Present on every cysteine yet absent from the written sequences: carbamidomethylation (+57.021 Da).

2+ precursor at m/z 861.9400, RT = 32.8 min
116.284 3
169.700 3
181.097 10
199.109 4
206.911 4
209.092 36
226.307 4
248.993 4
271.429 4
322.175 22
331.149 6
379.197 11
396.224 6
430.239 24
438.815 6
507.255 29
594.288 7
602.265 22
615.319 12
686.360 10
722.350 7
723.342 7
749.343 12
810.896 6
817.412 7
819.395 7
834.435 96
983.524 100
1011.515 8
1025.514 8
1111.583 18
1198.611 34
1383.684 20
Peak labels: y4 = 430.239 | y6 = 615.319 | y7 = 686.360 | y10 = 983.524 | y11 = 1111.583 | y12 = 1198.611 | y14 = 1383.684 | b2-H2O = 209.092 | b3-H2O = 322.175 | b4-H2O = 379.197 | b5-H2O = 507.255 | b6-H2O = 594.288 | b7-H2O = 722.350 | b8-H2O = 819.395 | a2 = 199.109 | int. PLGQ = 396.224
Peptide candidates:
  [Acetyl]-SPLGQSQPTVAGQPSAR	probable
Modified residues: acetylation on the N-terminus | Mass error: -2.4 ppm | Matched intensity: 62% | Protein: Receptor-type tyrosine-protein phosphatase-like N (PTPRN, Q16849) | Organism: Homo sapiens | Order not fixed by the main ion series: S1-L3, G4-Q5, P8-V10, G12-Q13, P14-R17

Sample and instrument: The sample was prepared from Homo sapiens. The proteins were cleaved with trypsin. Method used for fragmentation: HCD.